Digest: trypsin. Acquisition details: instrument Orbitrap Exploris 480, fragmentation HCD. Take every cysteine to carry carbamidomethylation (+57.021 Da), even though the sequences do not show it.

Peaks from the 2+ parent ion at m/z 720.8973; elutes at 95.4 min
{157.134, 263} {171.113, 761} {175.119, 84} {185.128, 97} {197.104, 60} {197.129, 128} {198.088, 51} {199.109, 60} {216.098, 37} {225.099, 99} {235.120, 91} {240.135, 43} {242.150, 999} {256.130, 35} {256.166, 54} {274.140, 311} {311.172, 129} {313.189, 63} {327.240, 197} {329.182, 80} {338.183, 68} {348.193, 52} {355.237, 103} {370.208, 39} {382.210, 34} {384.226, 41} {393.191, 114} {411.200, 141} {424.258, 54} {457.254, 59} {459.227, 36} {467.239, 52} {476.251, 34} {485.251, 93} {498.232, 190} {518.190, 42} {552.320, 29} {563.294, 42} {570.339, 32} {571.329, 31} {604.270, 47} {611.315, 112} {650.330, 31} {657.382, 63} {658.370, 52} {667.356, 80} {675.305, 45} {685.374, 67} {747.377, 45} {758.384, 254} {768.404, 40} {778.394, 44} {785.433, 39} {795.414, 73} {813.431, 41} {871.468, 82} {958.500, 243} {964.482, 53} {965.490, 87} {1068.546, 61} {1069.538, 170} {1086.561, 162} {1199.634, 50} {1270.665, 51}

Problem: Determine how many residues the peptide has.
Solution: Length: 14 residues.

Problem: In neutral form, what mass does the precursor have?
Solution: Subtract 1.00728 from the m/z and multiply the result by 2: 1439.780 Da.

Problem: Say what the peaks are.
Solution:
- b3+, 242.150
- b2+, 171.113
- y3+, 274.140
- AI-CO internal, 157.134
- y7+, 758.384
- y9+, 958.500
- a4+, 327.240
- y5+, 498.232
- y10-NH3+, 1069.538
- y10+, 1086.561
- y4+, 411.200
- IQS-H2O internal, 311.172
- y4-H2O+, 393.191
- y6+, 611.315
- b4+, 355.237
- SH internal, 225.099
- AI internal, 185.128
- FISH internal, 485.251
- HP internal, 235.120
- y8+, 871.468
- IQS internal, 329.182
- ISH internal, 338.183
- AIQ internal, 313.189
- y10-H2O+, 1068.546
- SH-CO internal, 197.104
- PT internal, 199.109
- AAI internal, 256.166
- SIF internal, 348.193
- QS-H2O internal, 198.088
- y11+, 1199.634
- AAIQ internal, 384.226
- QS internal, 216.098
- y3-H2O+, 256.130
- QSIF internal, 476.251
- b6-H2O+, 552.320

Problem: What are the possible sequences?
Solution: VAAIQSIFISHPTG (99%)